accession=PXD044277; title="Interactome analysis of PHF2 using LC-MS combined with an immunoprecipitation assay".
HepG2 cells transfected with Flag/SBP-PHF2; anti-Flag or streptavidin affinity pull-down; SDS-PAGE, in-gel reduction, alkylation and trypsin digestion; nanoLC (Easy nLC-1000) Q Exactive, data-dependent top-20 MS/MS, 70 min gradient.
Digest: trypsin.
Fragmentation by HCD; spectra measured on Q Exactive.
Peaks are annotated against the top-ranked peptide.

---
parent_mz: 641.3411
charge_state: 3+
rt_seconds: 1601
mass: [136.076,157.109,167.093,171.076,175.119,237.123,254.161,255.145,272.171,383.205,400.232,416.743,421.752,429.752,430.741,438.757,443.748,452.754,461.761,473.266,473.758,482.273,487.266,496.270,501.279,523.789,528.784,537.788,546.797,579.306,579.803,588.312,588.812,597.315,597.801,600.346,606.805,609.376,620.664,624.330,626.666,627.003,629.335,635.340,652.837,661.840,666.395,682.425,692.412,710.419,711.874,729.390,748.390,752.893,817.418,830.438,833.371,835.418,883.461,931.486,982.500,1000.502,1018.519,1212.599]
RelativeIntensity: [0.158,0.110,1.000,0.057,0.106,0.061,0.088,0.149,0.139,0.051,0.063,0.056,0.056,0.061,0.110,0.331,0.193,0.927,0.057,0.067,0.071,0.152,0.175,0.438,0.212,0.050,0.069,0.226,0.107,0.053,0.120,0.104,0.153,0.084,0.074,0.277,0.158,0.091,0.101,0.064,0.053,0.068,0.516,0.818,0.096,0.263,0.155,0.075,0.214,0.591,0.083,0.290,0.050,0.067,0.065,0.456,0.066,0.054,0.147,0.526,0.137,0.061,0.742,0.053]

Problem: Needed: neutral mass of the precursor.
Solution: The value is 1921.001 Da, the product of (m/z − 1.00728) and 3.

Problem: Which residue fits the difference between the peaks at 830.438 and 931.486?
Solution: The residue matching the gap of 101.048 is threonine (T), residue mass 101.048.

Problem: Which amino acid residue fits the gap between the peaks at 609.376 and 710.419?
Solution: The observed gap, 101.043, agrees with the residue mass of threonine (T), 101.048.

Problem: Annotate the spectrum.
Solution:
| m/z | ion |
|---|---|
| 175.12 | y_1 +R |
| 272.17 | y_2 +P |
| 400.23 | y_3 +Q |
| 501.28 | y_4 +T |
| 600.35 | y_5 +V |
| 729.39 | y_6 +E |
| 830.44 | y_7 +T |
| 931.49 | y_8 +T |
| 1018.52 | y_9 +S |
| 1212.60 | y_10 +H(+57.02) |
| 606.81 | y_10++ |
| 883.46 | y_15++ |
| 254.16 | b_2 +RP |
| 383.21 | b_3 +E |
| 609.38 | b_5 +LL |
| 710.42 | b_6 +T |
| 452.75 | b_7++ +H(+57.02) |
| 496.27 | b_8++ +S |
| 546.80 | b_9++ +T |
| 597.32 | b_10++ +T |
| 661.84 | b_11++ +E |
| 157.11 | y_1-H2O |
| 255.15 | y_2-NH3 |
| 1000.50 | y_9-H2O |
| 597.80 | y_10-H2O++ |
| 692.41 | b_6-H2O |
| 443.75 | b_7-H2O++ |
| 487.27 | b_8-H2O++ |
| 537.79 | b_9-H2O++ |
| 588.31 | b_10-H2O++ |
| 588.81 | b_10-NH3++ |
| 652.84 | b_11-H2O++ |
| 752.89 | b_13-H2O++ |
| 817.42 | b_14-NH3++ |
| 682.43 | a_6 |
| 635.34 | parent-H2O+++ |

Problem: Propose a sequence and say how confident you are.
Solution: RPELLTH(+57.02)STTEVTQPR
Estimated probability: 90%

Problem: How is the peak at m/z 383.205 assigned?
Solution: The annotation at m/z 383.205 is b_3, which stands for the first 3 residues (RPE), charge 1+.